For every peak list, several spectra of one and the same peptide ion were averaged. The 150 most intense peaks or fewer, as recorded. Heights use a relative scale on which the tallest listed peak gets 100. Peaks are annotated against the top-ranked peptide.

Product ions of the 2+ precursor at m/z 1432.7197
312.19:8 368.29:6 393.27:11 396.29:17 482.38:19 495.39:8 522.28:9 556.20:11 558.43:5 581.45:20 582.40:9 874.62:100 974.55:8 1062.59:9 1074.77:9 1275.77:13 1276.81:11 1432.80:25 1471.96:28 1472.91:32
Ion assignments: 522.28 [y4], 874.62 [y8], 1074.77 [y10], 1275.77 [y12], 1471.96 [y14], 1062.59 [b9-NH3], 1472.91 [b13-H2O], 393.27 [y3 or a3], 1276.81 [y12+i]
Shortlist:
* YC[Carbamidomethyl]PNALVNM[Oxidation]ISNPVNSTVPIAAEVFK 60%

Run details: The sample under study is from Zea mays. Fragmentation type: HCD. MS2 resolution: low (0.5 m/z tolerance).